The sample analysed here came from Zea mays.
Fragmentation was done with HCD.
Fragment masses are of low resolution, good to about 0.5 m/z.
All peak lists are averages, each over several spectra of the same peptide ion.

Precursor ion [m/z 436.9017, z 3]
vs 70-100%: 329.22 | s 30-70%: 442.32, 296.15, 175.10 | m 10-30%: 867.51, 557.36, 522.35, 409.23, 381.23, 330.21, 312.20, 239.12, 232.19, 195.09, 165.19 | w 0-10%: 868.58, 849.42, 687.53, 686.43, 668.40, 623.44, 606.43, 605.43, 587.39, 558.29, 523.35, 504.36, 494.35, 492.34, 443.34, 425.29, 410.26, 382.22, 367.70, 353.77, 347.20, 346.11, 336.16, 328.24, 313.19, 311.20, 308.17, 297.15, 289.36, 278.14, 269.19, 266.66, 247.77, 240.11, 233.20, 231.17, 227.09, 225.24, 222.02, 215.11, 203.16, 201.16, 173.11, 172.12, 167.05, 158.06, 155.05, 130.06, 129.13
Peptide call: THGLLTEDLPGR - confident, 99%
Monoisotopic mass: 1307.6834 Da | Stretches of unproven order: T1-H2
Peak annotations: 329.22 [y3], 442.32 [y4], 175.10 [y1], 296.15 [b3], 409.23 [b4], 557.36 [y5], 239.12 [b2], 312.20 [b6(2+) or y3-NH3], 232.19 [y2], 522.35 [b5], 165.19 [y3(2+)], 381.23 [a4], 867.51 [b8], 443.34 [y4 isotope], 686.43 [y6], 605.43 [b6-H2O], 558.29 [y5 isotope], 215.11 [y2-NH3], 668.40 [y6-H2O], 504.36 [b5-H2O], 523.35 [b5 isotope], 868.58 [b8 isotope], 623.44 [b6], 606.43 [b6-H2O isotope], 410.26 [b4 isotope], 311.20 [y3-H2O], 849.42 [b8-H2O], 278.14 [b3-H2O], 687.53 [y6 isotope]